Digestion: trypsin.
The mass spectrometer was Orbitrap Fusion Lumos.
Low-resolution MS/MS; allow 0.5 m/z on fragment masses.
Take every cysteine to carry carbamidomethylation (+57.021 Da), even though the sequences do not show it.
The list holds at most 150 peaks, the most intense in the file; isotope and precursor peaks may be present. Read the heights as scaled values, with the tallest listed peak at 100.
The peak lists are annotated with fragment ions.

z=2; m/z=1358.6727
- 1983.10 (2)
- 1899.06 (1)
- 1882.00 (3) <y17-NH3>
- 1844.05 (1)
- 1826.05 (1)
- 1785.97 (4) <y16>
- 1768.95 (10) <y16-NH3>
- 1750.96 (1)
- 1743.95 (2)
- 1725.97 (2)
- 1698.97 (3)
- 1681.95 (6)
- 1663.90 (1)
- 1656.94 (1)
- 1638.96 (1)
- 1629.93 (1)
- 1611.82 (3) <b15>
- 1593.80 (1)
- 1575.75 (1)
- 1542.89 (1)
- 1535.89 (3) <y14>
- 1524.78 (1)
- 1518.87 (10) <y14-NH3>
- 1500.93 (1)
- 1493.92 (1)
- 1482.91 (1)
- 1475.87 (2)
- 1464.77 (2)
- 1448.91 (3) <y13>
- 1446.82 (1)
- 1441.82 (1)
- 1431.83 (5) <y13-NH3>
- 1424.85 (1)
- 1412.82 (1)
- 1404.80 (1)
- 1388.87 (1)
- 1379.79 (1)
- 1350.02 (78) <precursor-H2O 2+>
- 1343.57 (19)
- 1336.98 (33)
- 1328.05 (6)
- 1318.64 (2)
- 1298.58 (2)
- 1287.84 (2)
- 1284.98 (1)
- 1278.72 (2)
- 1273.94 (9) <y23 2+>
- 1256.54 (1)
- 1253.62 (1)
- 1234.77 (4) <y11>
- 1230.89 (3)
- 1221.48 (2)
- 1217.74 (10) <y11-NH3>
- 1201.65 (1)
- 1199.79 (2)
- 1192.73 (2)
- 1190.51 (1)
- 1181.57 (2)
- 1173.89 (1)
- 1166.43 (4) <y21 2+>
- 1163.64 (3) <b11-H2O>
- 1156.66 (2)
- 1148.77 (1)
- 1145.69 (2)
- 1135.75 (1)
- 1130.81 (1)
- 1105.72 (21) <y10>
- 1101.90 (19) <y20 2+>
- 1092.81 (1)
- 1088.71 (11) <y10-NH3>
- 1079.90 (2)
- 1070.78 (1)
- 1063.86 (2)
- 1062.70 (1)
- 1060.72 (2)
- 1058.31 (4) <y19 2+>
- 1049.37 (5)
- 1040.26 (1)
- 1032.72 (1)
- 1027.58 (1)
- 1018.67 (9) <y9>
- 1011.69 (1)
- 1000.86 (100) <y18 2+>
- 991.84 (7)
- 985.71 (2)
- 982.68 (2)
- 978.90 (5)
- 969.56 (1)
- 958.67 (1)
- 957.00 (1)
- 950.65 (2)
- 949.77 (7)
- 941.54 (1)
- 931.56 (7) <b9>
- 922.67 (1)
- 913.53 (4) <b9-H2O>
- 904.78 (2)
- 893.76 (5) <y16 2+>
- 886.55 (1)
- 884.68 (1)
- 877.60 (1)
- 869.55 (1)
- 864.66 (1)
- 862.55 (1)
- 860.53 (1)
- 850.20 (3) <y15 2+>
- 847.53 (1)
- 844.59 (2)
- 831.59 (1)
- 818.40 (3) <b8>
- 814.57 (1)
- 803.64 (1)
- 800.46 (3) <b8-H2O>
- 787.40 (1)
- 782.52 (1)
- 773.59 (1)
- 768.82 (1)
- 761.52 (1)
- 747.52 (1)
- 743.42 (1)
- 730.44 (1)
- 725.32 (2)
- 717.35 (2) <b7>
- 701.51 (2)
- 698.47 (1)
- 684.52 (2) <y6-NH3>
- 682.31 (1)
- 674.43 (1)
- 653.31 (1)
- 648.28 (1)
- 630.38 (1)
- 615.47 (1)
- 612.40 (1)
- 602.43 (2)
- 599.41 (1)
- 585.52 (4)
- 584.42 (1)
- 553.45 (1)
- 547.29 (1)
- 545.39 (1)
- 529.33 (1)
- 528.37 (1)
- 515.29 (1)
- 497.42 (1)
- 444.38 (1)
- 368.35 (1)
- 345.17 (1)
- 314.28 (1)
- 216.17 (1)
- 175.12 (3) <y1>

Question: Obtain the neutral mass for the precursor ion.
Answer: 2715.331 Da; that is (m/z − 1.00728) times 2.

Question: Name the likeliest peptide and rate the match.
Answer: AVSQESDTLSYSTIESPGYVGTIRR
Confidence in the match: 0.99

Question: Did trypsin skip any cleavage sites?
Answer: missed=1; after R24.

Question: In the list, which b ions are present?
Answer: b7, b8, b9 and b15.